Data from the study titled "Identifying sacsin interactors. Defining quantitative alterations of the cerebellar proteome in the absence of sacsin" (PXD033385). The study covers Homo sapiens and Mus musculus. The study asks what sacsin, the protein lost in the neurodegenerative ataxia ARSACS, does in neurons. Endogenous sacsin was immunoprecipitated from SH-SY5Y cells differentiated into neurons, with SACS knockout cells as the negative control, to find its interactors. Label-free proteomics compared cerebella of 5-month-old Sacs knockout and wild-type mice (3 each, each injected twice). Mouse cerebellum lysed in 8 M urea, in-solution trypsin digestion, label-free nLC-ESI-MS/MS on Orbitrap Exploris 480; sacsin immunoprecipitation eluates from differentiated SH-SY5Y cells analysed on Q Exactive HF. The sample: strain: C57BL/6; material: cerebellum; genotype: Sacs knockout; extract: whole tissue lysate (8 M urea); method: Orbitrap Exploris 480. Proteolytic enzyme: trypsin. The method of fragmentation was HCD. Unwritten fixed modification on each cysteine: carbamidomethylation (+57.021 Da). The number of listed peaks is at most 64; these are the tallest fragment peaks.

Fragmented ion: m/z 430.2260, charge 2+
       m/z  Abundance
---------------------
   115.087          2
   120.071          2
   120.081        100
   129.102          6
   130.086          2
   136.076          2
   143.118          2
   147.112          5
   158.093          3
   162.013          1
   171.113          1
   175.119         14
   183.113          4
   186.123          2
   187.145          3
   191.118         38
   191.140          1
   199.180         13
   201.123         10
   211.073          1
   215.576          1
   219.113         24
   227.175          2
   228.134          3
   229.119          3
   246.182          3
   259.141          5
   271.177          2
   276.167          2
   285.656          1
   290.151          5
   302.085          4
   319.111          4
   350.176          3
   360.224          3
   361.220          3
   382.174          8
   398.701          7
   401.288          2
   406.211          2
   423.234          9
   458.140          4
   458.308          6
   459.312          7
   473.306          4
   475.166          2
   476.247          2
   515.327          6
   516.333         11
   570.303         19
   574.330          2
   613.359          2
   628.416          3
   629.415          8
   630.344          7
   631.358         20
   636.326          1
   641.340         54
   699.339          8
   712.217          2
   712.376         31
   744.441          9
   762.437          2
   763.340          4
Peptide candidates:
* FAAFFTR: 99%
PTMs: none
Chemical formula: C43H58N10O9
Precursor error: -1.6 ppm
Neutral mass: 858.437 Da
Residues whose order the peaks leave open: none
Fragment matches:
| m/z | ion |
|---|---|
| 120.081 | imm F |
| 158.093 | y1-17 |
| 175.119 | y1 |
| 191.118 | a2 |
| 219.113 | b2 |
| 259.141 | y2-17 |
| 276.167 | y2 |
| 285.656 | y4^2 |
| 290.151 | b3 |
| 406.211 | y3-17 |
| 423.234 | y3 |
| 570.303 | y4 |
| 641.340 | y5 |
| 712.376 | y6 |